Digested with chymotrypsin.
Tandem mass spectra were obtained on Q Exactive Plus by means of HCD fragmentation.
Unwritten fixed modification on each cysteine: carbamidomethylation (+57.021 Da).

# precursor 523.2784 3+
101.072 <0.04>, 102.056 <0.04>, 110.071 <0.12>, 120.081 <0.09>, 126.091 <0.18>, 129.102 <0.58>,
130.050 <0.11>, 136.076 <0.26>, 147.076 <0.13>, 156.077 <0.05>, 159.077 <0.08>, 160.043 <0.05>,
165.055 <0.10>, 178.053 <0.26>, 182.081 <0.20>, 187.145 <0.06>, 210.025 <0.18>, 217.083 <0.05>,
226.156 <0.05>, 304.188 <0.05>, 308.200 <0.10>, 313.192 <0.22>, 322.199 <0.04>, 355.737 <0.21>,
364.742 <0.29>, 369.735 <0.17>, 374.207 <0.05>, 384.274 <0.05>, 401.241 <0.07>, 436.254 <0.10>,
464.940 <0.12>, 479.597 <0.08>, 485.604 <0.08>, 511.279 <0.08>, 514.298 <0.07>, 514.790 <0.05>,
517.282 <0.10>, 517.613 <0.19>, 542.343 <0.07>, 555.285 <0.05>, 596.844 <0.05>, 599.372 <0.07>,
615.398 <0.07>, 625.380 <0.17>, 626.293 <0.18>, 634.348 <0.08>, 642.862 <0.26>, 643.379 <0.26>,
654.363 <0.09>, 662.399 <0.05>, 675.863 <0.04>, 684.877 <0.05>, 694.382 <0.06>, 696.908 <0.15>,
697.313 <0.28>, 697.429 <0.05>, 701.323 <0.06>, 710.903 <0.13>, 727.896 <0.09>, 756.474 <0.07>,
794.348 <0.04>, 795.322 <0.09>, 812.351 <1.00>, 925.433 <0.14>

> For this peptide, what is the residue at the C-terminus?
Y, that is, tyrosine.

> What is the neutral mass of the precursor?
1566.813 Da = 3 × (m/z − 1.00728).

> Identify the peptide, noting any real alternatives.
RKVTGTLDANRSSY
Match confidence: confident

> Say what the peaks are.
136.08: Y immonium, 159.08: TG internal, 182.08: y1, 313.19: b6-H2O 2+, 322.20: b6 2+, 369.74: b7-H2O 2+, 384.27: b3, 436.25: b8 2+, 517.28: parent-H2O 3+, 542.34: b5, 615.40: a6, 625.38: b6-H2O, 626.29: y5, 643.38: b6, 684.88: b13-H2O 2+, 697.31: y6, 756.47: b7, 794.35: y7-H2O, 795.32: y7-NH3, 812.35: y7, 925.43: y8